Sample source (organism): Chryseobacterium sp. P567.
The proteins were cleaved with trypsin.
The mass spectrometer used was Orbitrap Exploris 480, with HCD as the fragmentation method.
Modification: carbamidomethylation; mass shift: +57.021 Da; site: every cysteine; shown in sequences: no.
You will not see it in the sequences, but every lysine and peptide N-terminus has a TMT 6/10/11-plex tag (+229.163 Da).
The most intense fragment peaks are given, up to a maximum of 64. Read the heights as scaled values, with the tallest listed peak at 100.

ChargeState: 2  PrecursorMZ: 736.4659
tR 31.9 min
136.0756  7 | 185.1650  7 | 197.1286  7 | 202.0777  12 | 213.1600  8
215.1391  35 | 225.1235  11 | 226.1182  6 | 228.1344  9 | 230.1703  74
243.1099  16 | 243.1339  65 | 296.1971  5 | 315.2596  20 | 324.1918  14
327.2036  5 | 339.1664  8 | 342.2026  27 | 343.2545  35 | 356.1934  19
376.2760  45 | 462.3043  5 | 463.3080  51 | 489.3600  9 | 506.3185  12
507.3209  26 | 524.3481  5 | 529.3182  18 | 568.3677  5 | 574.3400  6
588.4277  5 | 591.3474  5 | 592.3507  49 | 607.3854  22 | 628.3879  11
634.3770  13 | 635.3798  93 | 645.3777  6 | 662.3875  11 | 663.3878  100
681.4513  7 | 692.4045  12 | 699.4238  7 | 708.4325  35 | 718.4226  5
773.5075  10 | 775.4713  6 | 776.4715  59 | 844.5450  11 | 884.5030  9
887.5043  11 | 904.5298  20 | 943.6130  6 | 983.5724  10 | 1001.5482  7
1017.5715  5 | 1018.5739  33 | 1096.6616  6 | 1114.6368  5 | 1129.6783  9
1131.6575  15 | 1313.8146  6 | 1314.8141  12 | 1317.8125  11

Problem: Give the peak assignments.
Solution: 376.28 y1 +K; 489.36 y2 +I; 588.43 y3 +V; 773.51 y6 +GGA; 844.55 y7 +A; 943.61 y8 +V; 1129.68 y10 +GE; 343.25 b1 +L; 529.32 b3 +GE; 628.39 b4 +V; 699.42 b5 +A; 884.50 b8 +GGA; 983.57 b9 +V; 1096.66 b10 +I; 315.26 a1; 230.17 tag ion

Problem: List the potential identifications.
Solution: LGEVAGGAVIK
Probability correct: 0.99
Other possibilities: none

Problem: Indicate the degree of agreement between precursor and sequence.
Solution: A theoretical m/z of 736.4661 puts the error at -0.2 ppm.

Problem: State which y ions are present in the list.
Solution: y1, y2, y3, y6, y7, y8 and y10.